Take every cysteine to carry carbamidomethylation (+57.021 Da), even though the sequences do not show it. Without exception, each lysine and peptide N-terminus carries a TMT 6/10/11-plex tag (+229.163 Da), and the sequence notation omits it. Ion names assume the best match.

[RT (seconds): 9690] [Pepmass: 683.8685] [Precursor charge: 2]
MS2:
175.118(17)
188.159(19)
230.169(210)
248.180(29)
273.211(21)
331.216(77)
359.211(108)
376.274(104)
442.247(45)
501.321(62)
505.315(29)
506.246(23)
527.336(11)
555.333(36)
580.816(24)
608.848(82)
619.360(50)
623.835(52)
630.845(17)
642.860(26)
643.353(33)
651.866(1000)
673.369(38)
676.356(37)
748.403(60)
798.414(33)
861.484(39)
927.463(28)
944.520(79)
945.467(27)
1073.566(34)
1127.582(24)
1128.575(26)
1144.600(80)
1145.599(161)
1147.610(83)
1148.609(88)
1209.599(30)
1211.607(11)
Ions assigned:
y(1) +K: 376.27
y(2) +E: 505.32
y(3) +N: 619.36
y(4) +E: 748.40
y(5) +I: 861.48
b(1) +E: 359.21
b(2) +M[+15.9949]: 506.25
y(6)-CH4SO: 944.52
b(2)-CH4SO: 442.25
b(3)-CH4SO: 555.33
b(5)-CH4SO: 798.41
b(6)-CH4SO: 927.46
a(1): 331.22
precursor-CH4SO²⁺: 651.87
intact tag: 230.17
Candidate: EM[+15.9949]IENEK, 0.99
Elemental formula: C52[13C]8H101N11[15N]2O20S; Precursor mass error: +0.6 ppm; Intensity explained: 65%; Precursor neutral mass: 1365.722 Da

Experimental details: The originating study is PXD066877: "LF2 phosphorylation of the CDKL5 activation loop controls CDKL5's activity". The sample comes from Chlamydomonas reinhardtii. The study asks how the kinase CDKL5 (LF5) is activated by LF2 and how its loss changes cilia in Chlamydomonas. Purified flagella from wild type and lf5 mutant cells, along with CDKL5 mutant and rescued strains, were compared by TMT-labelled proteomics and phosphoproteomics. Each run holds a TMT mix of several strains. Enzyme used for proteolysis: trypsin. Precursor fragmentation: HCD.